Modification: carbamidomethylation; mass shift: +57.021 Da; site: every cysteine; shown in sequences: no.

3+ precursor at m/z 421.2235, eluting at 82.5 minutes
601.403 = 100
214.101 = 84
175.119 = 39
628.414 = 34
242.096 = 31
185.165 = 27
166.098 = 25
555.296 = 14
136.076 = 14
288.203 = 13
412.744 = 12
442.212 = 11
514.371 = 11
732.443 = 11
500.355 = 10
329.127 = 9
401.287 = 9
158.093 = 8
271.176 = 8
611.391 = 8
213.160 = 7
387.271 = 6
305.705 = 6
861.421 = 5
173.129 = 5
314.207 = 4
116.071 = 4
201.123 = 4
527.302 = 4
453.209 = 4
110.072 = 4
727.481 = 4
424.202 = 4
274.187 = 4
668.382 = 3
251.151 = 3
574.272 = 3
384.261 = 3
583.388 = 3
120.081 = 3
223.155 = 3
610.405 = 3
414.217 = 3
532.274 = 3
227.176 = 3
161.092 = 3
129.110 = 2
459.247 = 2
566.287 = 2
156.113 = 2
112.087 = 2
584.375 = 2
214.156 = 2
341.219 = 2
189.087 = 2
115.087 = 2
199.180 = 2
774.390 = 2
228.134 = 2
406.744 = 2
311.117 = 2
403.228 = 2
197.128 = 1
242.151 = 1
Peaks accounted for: immonium H = 110.072; immonium R-NH3 = 112.087; immonium F = 120.081; y1-NH3 = 158.093; a2 = 161.092; y1 = 175.119; b2 = 189.087; y3 = 459.247; y4 = 574.272; y6 = 774.390; y7 = 861.421
Sequence: TSIVSSLDFHR [90%]
Calculated monoisotopic mass: 1260.6463 Da
Cleavages seen: 6 of 10
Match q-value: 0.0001
Residues whose order the peaks leave open: T1-S2, I3-V4, S6-L7, F9-H10

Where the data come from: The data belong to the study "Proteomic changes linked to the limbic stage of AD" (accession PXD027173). In terms of species, the sample is from Homo sapiens. The sample: material: brain tissue, entorhinal cortex; clinical group: Alzheimer's disease (Braak stage III-IV); extract: NAS-d3 chemical acetylation, unenriched peptides (global proteome and acetylome). The digest was prepared with trypsin. The fragmentation method was HCD, and the measurements were made on Q Exactive HF.